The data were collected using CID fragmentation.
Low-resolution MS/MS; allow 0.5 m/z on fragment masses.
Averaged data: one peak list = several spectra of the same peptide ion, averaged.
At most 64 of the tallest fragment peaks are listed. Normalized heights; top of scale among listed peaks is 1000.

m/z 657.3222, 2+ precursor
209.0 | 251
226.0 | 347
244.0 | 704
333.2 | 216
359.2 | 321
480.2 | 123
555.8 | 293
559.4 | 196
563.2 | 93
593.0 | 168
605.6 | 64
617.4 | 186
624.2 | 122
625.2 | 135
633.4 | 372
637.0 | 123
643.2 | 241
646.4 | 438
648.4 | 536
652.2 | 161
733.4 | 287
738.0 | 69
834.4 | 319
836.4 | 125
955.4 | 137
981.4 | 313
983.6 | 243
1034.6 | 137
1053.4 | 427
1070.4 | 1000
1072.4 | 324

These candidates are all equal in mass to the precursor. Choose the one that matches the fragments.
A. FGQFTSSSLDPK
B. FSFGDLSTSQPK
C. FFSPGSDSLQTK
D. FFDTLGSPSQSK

Answer: A, FGQFTSSSLDPK. Series b and y, matched ions: 11 for A, 2 for B, 1 for C and 2 for D.

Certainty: very high
Annotated peaks: 226.0 is y2-H2O, 244.0 is y2, 333.2 is b3, 359.2 is y3, 480.2 is b4, 559.4 is y5, 563.2 is b5-H2O, 646.4 is y6, 648.4 is p-H2O 2+, 733.4 is y7, 834.4 is y8, 955.4 is b9, 981.4 is y9, 1053.4 is b10-NH3, 1070.4 is b10